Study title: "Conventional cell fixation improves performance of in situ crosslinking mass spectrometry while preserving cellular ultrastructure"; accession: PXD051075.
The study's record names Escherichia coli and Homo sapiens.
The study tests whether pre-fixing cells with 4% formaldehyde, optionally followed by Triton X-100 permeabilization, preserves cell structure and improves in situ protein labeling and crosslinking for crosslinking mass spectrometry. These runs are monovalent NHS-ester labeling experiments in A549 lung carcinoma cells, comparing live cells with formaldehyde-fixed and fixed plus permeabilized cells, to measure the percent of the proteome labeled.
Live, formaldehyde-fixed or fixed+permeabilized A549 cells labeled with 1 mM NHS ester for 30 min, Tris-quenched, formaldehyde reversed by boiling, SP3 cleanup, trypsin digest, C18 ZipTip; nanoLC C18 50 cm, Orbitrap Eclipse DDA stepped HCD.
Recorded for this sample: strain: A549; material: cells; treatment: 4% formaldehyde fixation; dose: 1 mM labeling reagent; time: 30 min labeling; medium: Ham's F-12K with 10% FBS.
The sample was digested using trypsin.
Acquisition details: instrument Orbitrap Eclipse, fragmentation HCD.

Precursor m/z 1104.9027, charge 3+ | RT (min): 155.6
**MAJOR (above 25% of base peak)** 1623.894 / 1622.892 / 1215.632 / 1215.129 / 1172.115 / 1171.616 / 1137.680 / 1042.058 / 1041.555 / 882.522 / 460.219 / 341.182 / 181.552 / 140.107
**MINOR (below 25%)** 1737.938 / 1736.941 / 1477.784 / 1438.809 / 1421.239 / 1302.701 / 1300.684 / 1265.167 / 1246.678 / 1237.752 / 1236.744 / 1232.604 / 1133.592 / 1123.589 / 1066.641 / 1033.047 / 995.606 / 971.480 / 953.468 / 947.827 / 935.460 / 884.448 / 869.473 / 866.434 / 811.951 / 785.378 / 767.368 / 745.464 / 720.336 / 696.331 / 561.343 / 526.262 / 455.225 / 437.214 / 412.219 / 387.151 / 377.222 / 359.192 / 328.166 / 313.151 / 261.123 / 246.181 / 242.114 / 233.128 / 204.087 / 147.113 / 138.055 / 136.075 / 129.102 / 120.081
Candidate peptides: {"SSK(+56.03)GGPGSAVSPYPTFNPSSDVAALHK(+56.03)AIMVK": "90%"}
Mods: propionylation on K3 and propionylation on K27
Theoretical neutral mass: 3311.6860 Da
Precursor mass error: +0.1 ppm
Share of listed intensity explained: 64%
Cleavages seen: 18 of 31
From protein: Annexin A1 (ANXA1, P04083)
Protein's organism: Homo sapiens
Neutral mass: 3311.686 Da
Peak assignments: 120.081 = imm. F, 129.102 = y(1)-H2O, 136.075 = imm. Y, 147.113 = y(1), 233.128 = PY-CO internal, 242.114 = PGS internal, 246.181 = y(2), 261.123 = PY internal, 313.151 = PGSA internal, 341.182 = b(3)-H2O, 359.192 = b(3), 377.222 = y(3), 387.151 = PSSD internal, 412.219 = PGSAV internal, 455.225 = b(5)-H2O, 460.219 = PTFN internal, 561.343 = y(5), 696.331 = b(8)-H2O, 720.336 = PYPTFN internal, 745.464 = y(6), 767.368 = b(9)-H2O, 785.378 = b(9), 811.951 = y(15)^2, 866.434 = b(10)-H2O, 882.522 = y(7), 884.448 = b(10), 953.468 = b(11)-H2O, 971.480 = b(11), 995.606 = y(8), 1033.047 = y(19)-NH3^2, 1041.555 = y(19)^2, 1066.641 = y(9), 1137.680 = y(10), 1171.616 = y(21)^2, 1215.129 = y(22)^2, 1215.632 = y(22)^2 13C, 1236.744 = y(11), 1237.752 = y(11) 13C, 1438.809 = y(13), 1622.892 = y(15), 1623.894 = y(15) 13C, 1736.941 = y(16), 1737.938 = y(16) 13C